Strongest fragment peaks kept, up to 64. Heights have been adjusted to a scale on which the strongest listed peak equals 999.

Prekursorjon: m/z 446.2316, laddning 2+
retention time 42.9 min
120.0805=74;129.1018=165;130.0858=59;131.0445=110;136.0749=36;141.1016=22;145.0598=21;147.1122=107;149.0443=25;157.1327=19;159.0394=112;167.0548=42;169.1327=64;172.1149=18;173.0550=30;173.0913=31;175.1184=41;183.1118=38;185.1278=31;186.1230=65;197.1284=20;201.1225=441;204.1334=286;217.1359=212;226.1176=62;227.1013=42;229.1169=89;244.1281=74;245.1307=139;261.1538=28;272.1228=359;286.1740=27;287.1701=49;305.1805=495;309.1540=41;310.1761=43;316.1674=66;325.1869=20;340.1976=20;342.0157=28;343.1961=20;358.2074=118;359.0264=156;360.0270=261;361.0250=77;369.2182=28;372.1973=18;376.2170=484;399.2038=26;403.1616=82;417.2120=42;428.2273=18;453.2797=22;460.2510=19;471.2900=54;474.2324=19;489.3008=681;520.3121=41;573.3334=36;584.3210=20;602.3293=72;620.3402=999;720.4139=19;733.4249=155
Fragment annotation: 147.1122 (y1); 204.1334 (y2); 305.1805 (y3); 376.2170 (y4); 489.3008 (y5); 620.3402 (y6); 733.4249 (y7); 159.0394 (b1); 272.1228 (b2); 403.1616 (b3); 129.1018 (y1-H2O); 130.0858 (y1-NH3); 186.1230 (y2-H2O); 287.1701 (y3-H2O); 358.2074 (y4-H2O); 471.2900 (y5-H2O); 602.3293 (y6-H2O); 131.0445 (a1); 244.1281 (a2); 157.1327 (int. LA-CO); 173.0913 (int. AT); 185.1278 (int. LA); 217.1359 (int. IM-CO); 245.1307 (int. IM); 286.1740 (int. LAT); 316.1674 (int. MLA); 343.1961 (int. LATG); 417.2120 (int. MLAT)
Possible peptides: {"[+43.0058]-DIMLATGK": "secure"}
Molecular formula: C37H66N10O13S
Explained intensity: 72%
Bond coverage: 7 of 7
From protein: Fatty acid synthase (FASN, P49327)
Protein's organism: Homo sapiens

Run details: Sampled organism(s): Homo sapiens. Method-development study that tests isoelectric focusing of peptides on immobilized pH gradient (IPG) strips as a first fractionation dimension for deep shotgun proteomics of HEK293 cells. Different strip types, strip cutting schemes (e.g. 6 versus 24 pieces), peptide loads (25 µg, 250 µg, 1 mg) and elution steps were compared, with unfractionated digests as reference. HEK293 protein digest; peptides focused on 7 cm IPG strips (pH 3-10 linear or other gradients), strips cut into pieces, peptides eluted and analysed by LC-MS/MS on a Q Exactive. Experimental condition: run type: fraction series; strain: HEK293; material: cells; dose: 1 mg peptide; fraction: 01. Digest: trypsin. Note that fragmentation was by HCD.